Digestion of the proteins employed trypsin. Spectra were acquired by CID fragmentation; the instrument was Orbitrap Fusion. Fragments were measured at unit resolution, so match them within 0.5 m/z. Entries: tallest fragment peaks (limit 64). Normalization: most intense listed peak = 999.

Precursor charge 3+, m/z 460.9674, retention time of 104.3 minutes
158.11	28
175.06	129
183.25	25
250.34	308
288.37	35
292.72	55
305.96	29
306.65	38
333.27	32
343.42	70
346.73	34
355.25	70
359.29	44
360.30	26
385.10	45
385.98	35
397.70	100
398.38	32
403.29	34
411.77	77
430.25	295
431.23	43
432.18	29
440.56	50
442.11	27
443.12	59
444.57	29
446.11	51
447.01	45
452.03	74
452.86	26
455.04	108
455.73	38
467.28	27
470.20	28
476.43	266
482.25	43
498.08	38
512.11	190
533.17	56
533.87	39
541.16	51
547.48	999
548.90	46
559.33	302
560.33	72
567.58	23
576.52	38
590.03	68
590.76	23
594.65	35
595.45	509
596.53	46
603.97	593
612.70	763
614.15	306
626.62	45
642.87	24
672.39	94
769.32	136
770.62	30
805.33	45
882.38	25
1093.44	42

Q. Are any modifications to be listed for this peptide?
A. Yes, this peptide has a TMT 6/10/11-plex tag on the N-terminus.

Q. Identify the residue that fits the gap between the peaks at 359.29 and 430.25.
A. Gap: 70.96 | Match: alanine (A) | Residue mass: 71.04

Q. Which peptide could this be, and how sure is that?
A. [+229.1629]-LRLPLEAALR [99%]

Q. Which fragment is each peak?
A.
* 158.11 = y1-NH3
* 175.06 = y1
* 250.34 = b2 2+
* 355.25 = b4 2+
* 359.29 = y3
* 411.77 = b5 2+
* 430.25 = y4
* 431.23 = y4 iso1
* 455.04 = p-H2O 3+
* 476.43 = b6 2+
* 512.11 = b7 2+
* 547.48 = b8 2+
* 559.33 = y5
* 560.33 = y5 iso1
* 603.97 = b9 2+
* 672.39 = y6
* 769.32 = y7

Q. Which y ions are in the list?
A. y1, y3, y4, y5, y6 and y7.